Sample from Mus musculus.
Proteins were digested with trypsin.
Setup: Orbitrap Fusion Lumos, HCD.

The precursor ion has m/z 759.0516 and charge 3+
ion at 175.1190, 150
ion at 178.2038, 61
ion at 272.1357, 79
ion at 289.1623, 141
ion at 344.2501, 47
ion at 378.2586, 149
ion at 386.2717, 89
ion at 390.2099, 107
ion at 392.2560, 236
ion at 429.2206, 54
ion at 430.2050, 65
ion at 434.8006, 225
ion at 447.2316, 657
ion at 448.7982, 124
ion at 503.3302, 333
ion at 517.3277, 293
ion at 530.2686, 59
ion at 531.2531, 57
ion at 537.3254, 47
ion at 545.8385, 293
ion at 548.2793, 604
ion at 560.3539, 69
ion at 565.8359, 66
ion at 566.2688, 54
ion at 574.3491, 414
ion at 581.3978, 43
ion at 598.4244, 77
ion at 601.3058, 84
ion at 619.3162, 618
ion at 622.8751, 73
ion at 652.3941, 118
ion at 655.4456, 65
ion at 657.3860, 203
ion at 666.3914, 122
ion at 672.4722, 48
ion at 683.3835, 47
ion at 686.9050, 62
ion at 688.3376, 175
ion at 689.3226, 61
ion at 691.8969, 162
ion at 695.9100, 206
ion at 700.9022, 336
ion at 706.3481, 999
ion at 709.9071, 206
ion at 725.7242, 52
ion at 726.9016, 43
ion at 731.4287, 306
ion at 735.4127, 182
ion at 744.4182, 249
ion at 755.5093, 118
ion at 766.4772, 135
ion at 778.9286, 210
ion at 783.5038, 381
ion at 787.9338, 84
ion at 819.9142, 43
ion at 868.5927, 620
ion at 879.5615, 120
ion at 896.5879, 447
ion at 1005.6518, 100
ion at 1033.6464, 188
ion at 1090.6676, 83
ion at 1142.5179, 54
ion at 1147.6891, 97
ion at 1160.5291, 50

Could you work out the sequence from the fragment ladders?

Precursor at m/z 759.0516 and 3+, hence neutral mass 2274.133 Da.

With water plus a proton (19.018) as the starting point, the y ladder from the C-terminus reads:
y1 175.1190: +156.1012 = R
y2 289.1623: +114.0433 = N
y3 390.2099: +101.0476 = T
y4 447.2316: +57.0217 = G
y5 548.2793: +101.0477 = T
y6 619.3162: +71.0369 = A
y7 706.3481: +87.0319 = S
Step from the final y ion to the whole peptide (MH+): 1568.79 = a stretch that the mass alone does not identify

The b ions, taken from the N-terminus, build up from a proton (1.007):
b1 386.2717: +385.2644 = R with the terminal +229.16
b3 598.4244: +212.1527 = a gap consistent with L/I + V
b4 655.4456: +57.0212 = G
b5 783.5038: +128.0582 = Q
b6 896.5879: +113.0841 = L/I
b7 1033.6464: +137.0585 = H
b8 1090.6676: +57.0212 = G
b9 1147.6891: +57.0215 = G

Across the two ladders, b 1147.6891 to the complement of y 706.3481: 422.11 = a stretch that the mass alone does not identify

Sequence with mass gaps: (+229.16)-R[212.1527 Da]GQLHGG[422.11 Da]SATGTNR. L is written for L/I.

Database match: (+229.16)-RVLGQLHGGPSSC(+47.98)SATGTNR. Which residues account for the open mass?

- VL: calculated 212.152, observed 212.1527
- PSSC(+47.98): calculated 422.111, observed 422.11
Its calculated mass is 2274.134 Da, and the precursor gives 2274.133.

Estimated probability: 90%
Fragment ions:
706.3481 y(7)
447.2316 y(4)
868.5927 a(6)
619.3162 y(6)
548.2793 y(5)
896.5879 b(6)
574.3491 b(9)++
783.5038 b(5)
700.9022 b(12)-H2O++
545.8385 b(8)++
517.3277 b(7)++
392.2560 b(5)++
709.9071 b(12)++
657.3860 b(11)-H2O++
1033.6464 b(7)
688.3376 y(7)-H2O
175.1190 y(1)
289.1623 y(2)
766.4772 b(5)-NH3
448.7982 b(6)++
666.3914 b(11)++
879.5615 b(6)-NH3
755.5093 a(5)
390.2099 y(3)
1005.6518 a(7)
1147.6891 b(9)
386.2717 b(1)
601.3058 y(6)-H2O
1090.6676 b(8)
272.1357 y(2)-NH3
598.4244 b(3)
622.8751 b(10)++
565.8359 b(9)-NH3++
430.2050 y(4)-NH3
655.4456 b(4)
689.3226 y(7)-NH3
530.2686 y(5)-H2O
531.2531 y(5)-NH3
429.2206 y(4)-H2O
537.3254 b(8)-NH3++
819.9142 b(14)-H2O++
581.3978 b(3)-NH3